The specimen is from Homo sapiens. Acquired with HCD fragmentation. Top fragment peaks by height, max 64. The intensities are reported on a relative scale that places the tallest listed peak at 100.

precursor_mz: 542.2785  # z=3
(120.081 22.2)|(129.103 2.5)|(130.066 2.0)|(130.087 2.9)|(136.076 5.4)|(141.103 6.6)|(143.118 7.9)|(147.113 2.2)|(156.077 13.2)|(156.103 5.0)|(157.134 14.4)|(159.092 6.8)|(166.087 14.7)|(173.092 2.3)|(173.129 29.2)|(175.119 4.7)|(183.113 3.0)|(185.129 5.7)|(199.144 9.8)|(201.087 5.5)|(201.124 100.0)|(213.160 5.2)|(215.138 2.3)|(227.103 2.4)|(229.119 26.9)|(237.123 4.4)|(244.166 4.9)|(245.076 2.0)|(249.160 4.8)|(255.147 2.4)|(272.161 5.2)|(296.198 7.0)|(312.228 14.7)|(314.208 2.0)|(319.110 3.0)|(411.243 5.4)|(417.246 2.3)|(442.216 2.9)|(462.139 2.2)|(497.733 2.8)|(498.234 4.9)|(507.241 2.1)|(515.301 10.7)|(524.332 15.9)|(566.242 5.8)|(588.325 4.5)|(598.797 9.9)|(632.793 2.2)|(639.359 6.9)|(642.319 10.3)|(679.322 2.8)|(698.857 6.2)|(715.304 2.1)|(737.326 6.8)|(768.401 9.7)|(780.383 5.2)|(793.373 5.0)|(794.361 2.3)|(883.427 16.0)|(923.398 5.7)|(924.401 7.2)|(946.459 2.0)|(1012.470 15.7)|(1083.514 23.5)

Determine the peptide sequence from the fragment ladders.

Precursor record: m/z 542.2785 | charge 3+ | neutral mass 1623.814 Da.

y ions read from the C-terminal end; the starting point is water plus a proton (19.018):
y1 156.077: +137.059 = H
y2 255.147: +99.070 = V
y3 411.243: +156.096 = R
y4 524.332: +113.089 = L/I
y5 639.359: +115.027 = D
y6 768.401: +129.042 = E
y7 883.427: +115.026 = D
y8 1012.470: +129.043 = E
y9 1083.514: +71.044 = A
Difference between MH+ and the last y ion: 541.31 = residues left unassigned

Together the steps give (541.31 Da)AEDEDLRVH, with each open stretch written as its mass. Mass does not tell L from I, so L stands for either.

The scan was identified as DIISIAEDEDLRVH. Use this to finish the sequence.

DIISI accounts for the 541.31 gap (calc. 541.311).
The whole peptide comes to 1623.810 Da, against 1623.814 measured.

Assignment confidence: 0.99
Identified fragments:
156.08 → y1
255.15 → y2
411.24 → y3
524.33 → y4
639.36 → y5
768.40 → y6
883.43 → y7
442.22 → y7++
1012.47 → y8
1083.51 → y9
598.80 → y10++
642.32 → y11++
698.86 → y12++
229.12 → b2
497.73 → y8-H2O++
498.23 → y8-NH3++
201.12 → a2
314.21 → a3
157.13 → int(IA-CO)
173.09 → int(AE-CO)
185.13 → int(IA)
201.09 → int(AE)
245.08 → int(ED)
272.16 → int(SIA)